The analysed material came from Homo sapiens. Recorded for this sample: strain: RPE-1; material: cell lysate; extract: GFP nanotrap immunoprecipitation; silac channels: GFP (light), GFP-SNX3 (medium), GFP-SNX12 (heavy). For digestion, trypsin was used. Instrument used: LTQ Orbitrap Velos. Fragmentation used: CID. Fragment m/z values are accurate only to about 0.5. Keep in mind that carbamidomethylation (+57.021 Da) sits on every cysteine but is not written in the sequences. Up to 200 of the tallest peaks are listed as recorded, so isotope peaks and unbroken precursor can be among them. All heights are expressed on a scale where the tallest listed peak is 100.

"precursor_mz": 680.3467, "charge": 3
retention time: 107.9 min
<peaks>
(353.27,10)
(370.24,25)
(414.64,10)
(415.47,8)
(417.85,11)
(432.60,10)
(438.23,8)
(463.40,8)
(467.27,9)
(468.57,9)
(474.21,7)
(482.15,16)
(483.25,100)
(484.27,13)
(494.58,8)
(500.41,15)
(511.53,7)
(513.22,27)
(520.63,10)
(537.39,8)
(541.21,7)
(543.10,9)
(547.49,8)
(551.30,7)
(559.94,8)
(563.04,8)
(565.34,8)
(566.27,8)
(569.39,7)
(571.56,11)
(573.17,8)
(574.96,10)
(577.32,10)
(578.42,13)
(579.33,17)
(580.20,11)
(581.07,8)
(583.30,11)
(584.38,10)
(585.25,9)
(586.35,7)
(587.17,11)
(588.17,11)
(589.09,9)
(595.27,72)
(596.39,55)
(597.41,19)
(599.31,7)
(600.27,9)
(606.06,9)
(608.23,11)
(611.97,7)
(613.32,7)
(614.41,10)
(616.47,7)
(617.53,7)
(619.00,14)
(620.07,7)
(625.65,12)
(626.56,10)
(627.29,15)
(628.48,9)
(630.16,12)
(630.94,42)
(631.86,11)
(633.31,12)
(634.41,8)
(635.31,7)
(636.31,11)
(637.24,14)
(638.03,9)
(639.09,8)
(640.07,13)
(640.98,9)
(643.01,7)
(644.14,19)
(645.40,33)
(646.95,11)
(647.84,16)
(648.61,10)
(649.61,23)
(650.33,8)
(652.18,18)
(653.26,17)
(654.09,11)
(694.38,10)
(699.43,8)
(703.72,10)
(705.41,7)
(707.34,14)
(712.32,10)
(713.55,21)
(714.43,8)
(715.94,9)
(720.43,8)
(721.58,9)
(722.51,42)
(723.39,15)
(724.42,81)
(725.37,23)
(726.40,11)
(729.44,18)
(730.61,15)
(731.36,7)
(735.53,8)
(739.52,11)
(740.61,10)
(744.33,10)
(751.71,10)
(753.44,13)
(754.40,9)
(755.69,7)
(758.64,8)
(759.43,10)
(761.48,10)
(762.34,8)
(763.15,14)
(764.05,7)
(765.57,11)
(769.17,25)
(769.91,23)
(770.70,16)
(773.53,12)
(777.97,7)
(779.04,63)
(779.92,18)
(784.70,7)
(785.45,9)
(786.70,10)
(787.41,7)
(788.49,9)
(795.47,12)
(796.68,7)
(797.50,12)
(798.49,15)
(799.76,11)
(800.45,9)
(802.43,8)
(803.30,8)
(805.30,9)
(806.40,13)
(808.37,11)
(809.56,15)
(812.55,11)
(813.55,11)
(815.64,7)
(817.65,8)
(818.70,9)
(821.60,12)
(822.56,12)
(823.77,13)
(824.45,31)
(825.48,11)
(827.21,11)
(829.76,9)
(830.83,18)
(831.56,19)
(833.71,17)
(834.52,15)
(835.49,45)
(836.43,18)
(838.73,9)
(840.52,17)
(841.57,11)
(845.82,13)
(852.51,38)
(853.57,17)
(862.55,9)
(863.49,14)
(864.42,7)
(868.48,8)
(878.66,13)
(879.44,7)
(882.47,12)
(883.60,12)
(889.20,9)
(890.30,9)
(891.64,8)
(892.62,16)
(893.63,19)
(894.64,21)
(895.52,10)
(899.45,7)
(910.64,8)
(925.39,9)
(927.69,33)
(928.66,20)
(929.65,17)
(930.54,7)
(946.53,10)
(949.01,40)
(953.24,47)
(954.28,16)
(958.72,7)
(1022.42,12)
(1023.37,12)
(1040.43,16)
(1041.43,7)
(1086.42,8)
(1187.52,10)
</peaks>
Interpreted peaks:
370.24 y(3)
483.25 y(4)
484.27 y(4) M+1
596.39 y(5)
597.41 y(5) M+1
722.51 y(12)^2 or b(13)^2
724.42 y(6)
779.04 b(14)^2
806.40 b(8)-H2O
824.45 b(8)
825.48 b(8) M+1
835.49 b(15)^2
852.51 y(7)
853.57 y(7) M+1
891.64 y(15)^2
892.62 b(16)^2
949.01 y(16)^2
1040.43 b(10)
1041.43 b(10) M+1
1187.52 b(11)
Best match: AADDSK[+8.0142]EVESFQQLLNAR[+10.0083]
Probability correct: 0.99
Mods: a heavy SILAC label on K6 and a heavy SILAC label on R18 | Formula: C73[13C]12H137N19[15N]6O32 | Monoisotopic mass: 2038.0086 Da | Bonds covered: 10 of 17 | Protein's organism: Homo sapiens